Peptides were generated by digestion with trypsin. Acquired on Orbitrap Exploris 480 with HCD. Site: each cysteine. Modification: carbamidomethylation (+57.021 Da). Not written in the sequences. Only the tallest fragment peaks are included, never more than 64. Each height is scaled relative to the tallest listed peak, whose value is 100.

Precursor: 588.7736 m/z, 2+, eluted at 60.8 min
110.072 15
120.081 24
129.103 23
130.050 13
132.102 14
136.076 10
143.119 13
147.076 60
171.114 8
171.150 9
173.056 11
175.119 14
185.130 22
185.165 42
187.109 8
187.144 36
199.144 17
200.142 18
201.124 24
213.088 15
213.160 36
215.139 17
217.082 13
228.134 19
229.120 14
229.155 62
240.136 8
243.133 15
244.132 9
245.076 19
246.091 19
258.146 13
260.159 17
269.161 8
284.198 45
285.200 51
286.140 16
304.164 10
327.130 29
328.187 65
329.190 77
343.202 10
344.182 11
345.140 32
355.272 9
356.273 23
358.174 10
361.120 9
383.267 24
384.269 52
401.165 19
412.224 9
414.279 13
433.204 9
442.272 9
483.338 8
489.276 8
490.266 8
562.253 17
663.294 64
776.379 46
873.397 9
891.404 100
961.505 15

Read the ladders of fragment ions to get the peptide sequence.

The precursor has m/z 588.7736 and charge 2+, which gives a neutral mass of 1175.533 Da.

y ions in order from the C-terminus, measured from water plus a proton (19.018):
y1 175.119: +156.101 = R
y2 304.164: +129.045 = E
y3 433.204: +129.040 = E
y4 562.253: +129.049 = E
y5 663.294: +101.041 = T
y6 776.379: +113.085 = L/I
y7 891.404: +115.025 = D
Beyond the last y ion, up to the whole peptide (MH+): 285.14 = possibly E + R, or V + W (order not shown)

From a start of one proton (1.007), the b ions read from the N-terminal end:
b2 173.056: +172.049 = possibly D + G (order not shown)
b3 286.140: +113.084 = L/I
b4 401.165: +115.025 = D
b? 873.397: +472.232 = a stretch of undetermined residues
Gap between the last b ion and the whole peptide (MH+, less water): 285.13 = possibly E + R, or V + W (order not shown)

Together the steps give <gap 172.049>LDLTEEER, with each open stretch written as its mass. Mass does not tell L from I, so L stands for either.

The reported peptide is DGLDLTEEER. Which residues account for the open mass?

DG accounts for the 172.049 gap (calc. 172.048).
Calculated mass 1175.531 Da; observed 1175.533 Da.

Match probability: 0.99
Fragment assignments: b2 = 173.056, y1 = 175.119, a3 = 258.146, b3 = 286.140, y2 = 304.164, int(LTE) = 344.182, b4 = 401.165, y3 = 433.204, y4 = 562.253, y5 = 663.294, y6 = 776.379, b8 = 873.397, y7 = 891.404